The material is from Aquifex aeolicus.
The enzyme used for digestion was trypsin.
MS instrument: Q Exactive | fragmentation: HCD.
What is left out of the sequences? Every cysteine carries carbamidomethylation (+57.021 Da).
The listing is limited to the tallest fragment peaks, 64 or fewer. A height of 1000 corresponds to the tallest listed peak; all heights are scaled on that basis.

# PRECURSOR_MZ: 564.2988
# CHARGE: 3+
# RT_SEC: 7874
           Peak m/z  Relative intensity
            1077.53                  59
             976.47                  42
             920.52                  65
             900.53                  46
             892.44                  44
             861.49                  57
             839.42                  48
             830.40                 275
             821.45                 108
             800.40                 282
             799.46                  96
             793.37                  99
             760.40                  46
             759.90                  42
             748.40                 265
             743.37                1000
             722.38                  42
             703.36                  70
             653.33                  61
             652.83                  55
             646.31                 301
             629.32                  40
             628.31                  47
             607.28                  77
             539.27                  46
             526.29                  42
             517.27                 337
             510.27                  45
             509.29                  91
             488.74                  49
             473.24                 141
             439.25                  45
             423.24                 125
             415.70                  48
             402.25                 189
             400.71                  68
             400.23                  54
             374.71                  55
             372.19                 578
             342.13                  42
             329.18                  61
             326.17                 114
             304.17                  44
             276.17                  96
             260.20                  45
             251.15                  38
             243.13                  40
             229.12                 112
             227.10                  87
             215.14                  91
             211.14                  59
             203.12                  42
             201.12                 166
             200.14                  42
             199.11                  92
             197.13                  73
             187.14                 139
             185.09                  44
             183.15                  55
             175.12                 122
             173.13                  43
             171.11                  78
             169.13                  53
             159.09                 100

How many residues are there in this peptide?
Peptide length = 14 residues.

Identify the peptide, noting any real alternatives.
FKFPLDISPEDLNR
Est. probability: 0.99

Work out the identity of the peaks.
175.12 → y1
402.25 → y3
517.27 → y4
646.31 → y5
743.37 → y6
372.19 → y6 2+
830.40 → y7
415.70 → y7 2+
276.17 → b2
423.24 → b3
748.40 → b6
374.71 → b6 2+
861.49 → b7
628.31 → y5-H2O
173.13 → internal IS-CO
183.15 → internal PL-CO
185.09 → internal SP
199.11 → internal PE-CO
201.12 → internal IS
211.14 → internal PL
227.10 → internal PE
229.12 → internal LD
326.17 → internal PLD
342.13 → internal PED
439.25 → internal PLDI
473.24 → internal FPLD

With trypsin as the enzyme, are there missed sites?
Uncut after K2; total 1.

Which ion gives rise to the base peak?
The ion observed at m/z 743.37 is y6. It represents the last 6 residues (PEDLNR), charge 1+.

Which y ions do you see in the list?
y1, y3, y4, y5, y6 and y7.